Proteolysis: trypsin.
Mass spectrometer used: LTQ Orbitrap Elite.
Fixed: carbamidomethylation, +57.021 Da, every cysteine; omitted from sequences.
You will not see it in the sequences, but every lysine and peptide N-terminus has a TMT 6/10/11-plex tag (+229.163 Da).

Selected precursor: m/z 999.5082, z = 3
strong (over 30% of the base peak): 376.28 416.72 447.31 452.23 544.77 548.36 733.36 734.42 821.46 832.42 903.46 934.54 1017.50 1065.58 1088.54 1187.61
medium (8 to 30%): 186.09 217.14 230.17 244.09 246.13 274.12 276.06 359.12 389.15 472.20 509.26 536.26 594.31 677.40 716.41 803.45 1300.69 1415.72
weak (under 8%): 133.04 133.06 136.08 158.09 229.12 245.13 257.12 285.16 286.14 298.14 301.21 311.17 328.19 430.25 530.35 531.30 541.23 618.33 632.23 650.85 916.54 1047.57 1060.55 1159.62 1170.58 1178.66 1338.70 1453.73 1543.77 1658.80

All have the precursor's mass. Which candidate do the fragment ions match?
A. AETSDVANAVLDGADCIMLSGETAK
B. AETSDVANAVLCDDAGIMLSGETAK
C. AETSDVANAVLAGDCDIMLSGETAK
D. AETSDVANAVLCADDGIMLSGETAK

Answer: A
Ion matches (b and y): 25 for A, 20 for B, 22 for C and 20 for D.

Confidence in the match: firm
Fragment matches: y1+ +K 376.28, y2+ +A 447.31, y3+ +T 548.36, y4+ +E 677.40, y5+ +G 734.42, y6+ +S 821.46, y7+ +L 934.54, y8+ +M 1065.58, y9+ +I 1178.66, y10+ +C 1338.70, y11+ +D 1453.73, b1+ +A 301.21, b2+ +E 430.25, b3+ +T 531.30, b4+ +S 618.33, b5+ +D 733.36, b6+ +V 832.42, b7+ +A 903.46, b8+ +N 1017.50, b9+ +A 1088.54, b10+ +V 1187.61, b11+ +L 1300.69, b12+ +D 1415.72, b14+ +GA 1543.77, b15+ +D 1658.80, y3-H2O+ 530.35, y5-H2O+ 716.41, y6-H2O+ 803.45, y7-H2O+ 916.54, y8-H2O+ 1047.57, b10-NH3+ 1170.58, a9+ 1060.55, a10+ 1159.62, int. AN-CO 158.09, int. AN 186.09, int. IM-CO 217.14, int. LD 229.12, int. DGA 244.09, int. IM 245.13, int. CI-CO 246.13, int. ANA 257.12, int. CI 274.12, int. DC 276.06, int. VAN 285.16, int. DVA 286.14, int. VLD 328.19, int. DGAD 359.12, int. DCI 389.15, C(cam) immonium 133.04, whole tag 230.17